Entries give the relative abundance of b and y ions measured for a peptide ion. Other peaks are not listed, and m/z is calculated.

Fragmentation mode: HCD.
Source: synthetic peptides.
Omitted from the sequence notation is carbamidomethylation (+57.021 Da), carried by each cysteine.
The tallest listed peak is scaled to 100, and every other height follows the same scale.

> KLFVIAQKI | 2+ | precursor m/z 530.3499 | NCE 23
818.513,"100" = y7;800.503,"68" = b7;132.102,"46" = y1;572.377,"44" = y5
488.323,"39" = b4;601.407,"36" = b5;260.197,"35" = y2;459.293,"34" = y4
672.444,"33" = b6;242.186,"31" = b2

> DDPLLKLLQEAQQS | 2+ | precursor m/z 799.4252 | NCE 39
328.114,"100" = b3;441.198,"65" = b4;554.282,"41" = b5;234.108,"31" = y2
795.461,"22" = b7;106.050,"13" = y1;231.061,"10" = b2;908.545,"8" = b8
362.167,"5" = y3;682.377,"5" = b6;1036.604,"3" = b9;1044.568,"2" = y9
684.398,"2" = y12^2;433.204,"1" = y4;1165.646,"1" = b10;1236.683,"1" = b11
690.305,"1" = y6;1157.652,"1" = y10;583.327,"1" = b10^2

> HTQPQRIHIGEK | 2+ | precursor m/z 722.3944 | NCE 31
1077.616,"100" = y9;239.114,"71" = b2;649.342,"57" = b11^2;653.865,"42" = y11^2
333.177,"32" = y3;556.310,"31" = b9^2;1205.675,"27" = y10;367.172,"27" = b3
446.261,"26" = y4;499.768,"24" = b8^2;1306.723,"24" = y11;998.528,"21" = b8
1111.612,"19" = b9;147.113,"18" = y1;583.320,"13" = y5

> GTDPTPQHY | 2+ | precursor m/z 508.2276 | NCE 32
544.251,"100" = y4;742.352,"47" = y6;319.140,"42" = y2;371.680,"33" = y6^2
645.299,"21" = y5;857.379,"13" = y7;159.076,"12" = b2;182.081,"9" = y1
447.199,"8" = y3;272.629,"6" = y4^2;429.193,"6" = y7^2;274.103,"4" = b3
323.153,"3" = y5^2;371.156,"2" = b4;472.204,"2" = b5

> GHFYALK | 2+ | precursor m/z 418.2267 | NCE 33
195.088,"100" = b2;147.113,"53" = y1;342.156,"44" = b3;576.257,"33" = b5
641.366,"32" = y5;260.197,"27" = y2;505.219,"19" = b4;331.234,"18" = y3
389.716,"16" = y6^2;494.297,"16" = y4;689.341,"5" = b6